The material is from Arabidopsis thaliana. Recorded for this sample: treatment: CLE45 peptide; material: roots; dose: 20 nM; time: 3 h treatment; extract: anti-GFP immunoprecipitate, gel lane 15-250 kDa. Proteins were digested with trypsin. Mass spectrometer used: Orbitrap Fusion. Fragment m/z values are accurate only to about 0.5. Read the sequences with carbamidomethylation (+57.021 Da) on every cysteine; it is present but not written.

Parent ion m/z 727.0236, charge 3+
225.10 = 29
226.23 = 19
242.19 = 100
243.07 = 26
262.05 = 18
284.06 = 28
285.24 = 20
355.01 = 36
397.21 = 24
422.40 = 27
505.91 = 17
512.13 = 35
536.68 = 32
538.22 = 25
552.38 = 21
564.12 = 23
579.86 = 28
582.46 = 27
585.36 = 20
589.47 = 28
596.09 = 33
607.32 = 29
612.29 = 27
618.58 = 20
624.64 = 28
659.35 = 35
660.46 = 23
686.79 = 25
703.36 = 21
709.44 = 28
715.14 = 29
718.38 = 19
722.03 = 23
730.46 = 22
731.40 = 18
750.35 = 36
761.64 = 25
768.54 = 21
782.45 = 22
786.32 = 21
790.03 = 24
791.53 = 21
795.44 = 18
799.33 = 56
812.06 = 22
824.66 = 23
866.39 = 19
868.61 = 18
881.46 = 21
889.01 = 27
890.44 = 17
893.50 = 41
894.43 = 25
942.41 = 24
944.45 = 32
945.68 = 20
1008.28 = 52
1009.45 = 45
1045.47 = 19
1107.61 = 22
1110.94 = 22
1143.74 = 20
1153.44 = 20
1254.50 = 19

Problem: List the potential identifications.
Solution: IQLLNQTNM[+15.9949]VDYAM[+15.9949]DIHK [99%]

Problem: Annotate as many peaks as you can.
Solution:
  225.10 b2-NH3
  242.19 b2
  284.06 y2
  355.01 b3
  397.21 y3
  512.13 y4
  536.68 b9^2
  582.46 b5
  659.35 y5
  730.46 y6
  799.33 y13^2
  893.50 y7
  894.43 y7 13C
  1008.28 y8
  1107.61 y9
  1254.50 y10